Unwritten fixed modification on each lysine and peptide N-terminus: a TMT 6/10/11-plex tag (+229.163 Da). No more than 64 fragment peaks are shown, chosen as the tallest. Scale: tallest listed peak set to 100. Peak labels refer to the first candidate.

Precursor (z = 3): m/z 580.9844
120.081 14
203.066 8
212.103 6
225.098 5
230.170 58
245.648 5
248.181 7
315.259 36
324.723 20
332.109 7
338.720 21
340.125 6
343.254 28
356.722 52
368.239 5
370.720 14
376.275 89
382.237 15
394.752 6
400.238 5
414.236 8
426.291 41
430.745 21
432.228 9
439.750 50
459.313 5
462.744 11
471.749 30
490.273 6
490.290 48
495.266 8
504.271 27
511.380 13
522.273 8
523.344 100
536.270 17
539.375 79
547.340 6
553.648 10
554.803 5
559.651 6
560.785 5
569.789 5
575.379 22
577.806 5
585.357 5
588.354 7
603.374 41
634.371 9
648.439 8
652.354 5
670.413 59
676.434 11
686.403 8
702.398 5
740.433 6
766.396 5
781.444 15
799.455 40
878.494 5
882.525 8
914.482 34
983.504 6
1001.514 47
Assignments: y1 +K at 376.275, y2 +F at 523.344, y3 +F at 670.413, y4 +E at 799.455, y5 +D at 914.482, y6 +S at 1001.514, y7(2+) +H at 569.789, b1 +I at 343.254, b2 +M(+15.99) at 490.290, b3 +L at 603.374, b4 +H at 740.433, b4(2+) at 370.720, b5(2+) +S at 414.236, b6(2+) +D at 471.749, b7(2+) +E at 536.270, y4-18 at 781.444, y6-18 at 983.504, y7-18(2+) at 560.785, b2-64 at 426.291, b3-64 at 539.375, b4-64 at 676.434, b6-64 at 878.494, b6-18(2+) at 462.744, a1 at 315.259, a3 at 575.379, p-64(3+) at 559.651, int(SD) at 203.066, int(HS) at 225.098, int(SDE) at 332.109, int(HSD) at 340.125, F immonium at 120.081, whole tag at 230.170
Potential peptides:
  IM(+15.99)LHSDEFFK (0.99)
Molecular formula: C75[13C]8H127N15[15N]2O21S | Theoretical neutral mass: 1739.9322 Da | Mass error: -0.5 ppm | Matched intensity: 71% | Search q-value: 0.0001 | Species: Drosophila melanogaster | Order not shown by the fragments: none

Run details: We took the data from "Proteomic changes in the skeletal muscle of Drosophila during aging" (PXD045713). The sample material stems from Drosophila melanogaster. Recorded for this sample: run type: fraction series; strain: w1118; material: thorax (skeletal muscle), male; mixed conditions: age 1 week and 8 weeks; fraction: 6. Digestion was done with trypsin. The fragmentation method was HCD, and the measurements were made on Orbitrap Fusion.